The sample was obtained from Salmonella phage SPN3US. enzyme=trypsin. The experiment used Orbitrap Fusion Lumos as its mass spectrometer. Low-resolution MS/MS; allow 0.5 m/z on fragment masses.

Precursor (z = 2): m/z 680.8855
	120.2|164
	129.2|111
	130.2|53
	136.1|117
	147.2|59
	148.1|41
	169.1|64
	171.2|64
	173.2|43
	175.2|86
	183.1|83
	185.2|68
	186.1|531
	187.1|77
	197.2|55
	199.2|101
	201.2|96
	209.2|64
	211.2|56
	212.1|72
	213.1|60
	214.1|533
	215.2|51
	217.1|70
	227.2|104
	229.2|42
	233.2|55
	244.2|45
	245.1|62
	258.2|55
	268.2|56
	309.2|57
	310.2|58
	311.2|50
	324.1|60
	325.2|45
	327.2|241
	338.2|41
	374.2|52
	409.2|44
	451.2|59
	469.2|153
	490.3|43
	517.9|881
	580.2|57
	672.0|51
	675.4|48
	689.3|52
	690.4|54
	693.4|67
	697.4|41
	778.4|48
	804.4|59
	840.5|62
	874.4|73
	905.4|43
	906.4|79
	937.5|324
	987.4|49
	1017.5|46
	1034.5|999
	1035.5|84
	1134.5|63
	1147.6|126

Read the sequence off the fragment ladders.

Precursor (2+) at m/z 680.8855: neutral mass 1359.756 Da.

Reading the y ions from the C-terminus, with water plus a proton (19.018) as the start:
y1 175.2: +156.2 = R
y2 338.2: +163.0 = Y
y3 451.2: +113.0 = L/I
y4 580.2: +129.0 = E
y5 693.4: +113.2 = L/I
y6 840.5: +147.1 = F
y7 937.5: +97.0 = P
y8 1034.5: +97.0 = P
y9 1147.6: +113.1 = L/I
MH+ minus the last y ion: 213.2 = possibly G + R, or N + V

b ladder, starting at 1.007 for a proton, read from the N-terminus:
b2 214.1: +213.1 = possibly G + R, or N + V
b3 327.2: +113.1 = L/I

So far the sequence reads [213.1 Da]LPPFLELYR, with masses in place of the unread parts. L = Leu or Ile.

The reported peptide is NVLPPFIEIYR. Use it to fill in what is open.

NV weighs 213.111, for the gap of 213.1.
Peptide mass: 1359.755 Da (calculated).

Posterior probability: 99%
Fragment matches:
120.2,Imm-F
136.1,Imm-Y
175.2,y1
186.1,a2
197.2,b2-NH3
214.1,b2
309.2,b3-H2O
310.2,b3-NH3
327.2,b3
338.2,y2
451.2,y3
469.2,y7(2+)
517.9,y8(2+)
580.2,y4
675.4,y5-H2O
693.4,y5
840.5,y6
937.5,y7
1017.5,y8-NH3
1034.5,y8
1035.5,y8 iso1
1147.6,y9